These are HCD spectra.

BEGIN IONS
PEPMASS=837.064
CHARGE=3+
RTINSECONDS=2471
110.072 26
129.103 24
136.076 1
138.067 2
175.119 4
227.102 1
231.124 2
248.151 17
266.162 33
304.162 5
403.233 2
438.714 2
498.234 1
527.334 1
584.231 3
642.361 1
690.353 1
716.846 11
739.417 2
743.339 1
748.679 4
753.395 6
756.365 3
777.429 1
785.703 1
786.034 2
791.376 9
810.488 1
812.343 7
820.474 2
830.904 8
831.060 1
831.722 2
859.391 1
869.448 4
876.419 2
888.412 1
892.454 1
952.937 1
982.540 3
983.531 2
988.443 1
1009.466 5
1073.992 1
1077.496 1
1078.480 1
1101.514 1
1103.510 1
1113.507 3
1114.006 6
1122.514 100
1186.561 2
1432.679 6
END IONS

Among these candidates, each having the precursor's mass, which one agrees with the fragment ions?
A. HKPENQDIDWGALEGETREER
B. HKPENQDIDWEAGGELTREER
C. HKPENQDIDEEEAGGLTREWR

It is A, HKPENQDIDWGALEGETREER.

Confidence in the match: 99%
Interpreted peaks: y1 at 175.119, y2 at 304.162, y5 at 690.353, y7 at 876.419, y7(2+) at 438.714, y12 at 1432.679, y12(2+) at 716.846, y14(2+) at 830.904, y15(2+) at 888.412, y17(2+) at 1009.466, y18(2+) at 1073.992, y19(2+) at 1122.514, y19(3+) at 748.679, y20(2+) at 1186.561, y20(3+) at 791.376, b2 at 266.162, b9 at 1077.496, b19(2+) at 1103.510, y7-NH3 at 859.391, y8-NH3 at 988.443, y9-NH3 at 1101.514, y19-H2O(2+) at 1113.507, y19-NH3(2+) at 1114.006, b2-H2O at 248.151, precursor-H2O(3+) at 831.060, internal PE at 227.102, internal PENQD at 584.231, imm. H at 110.072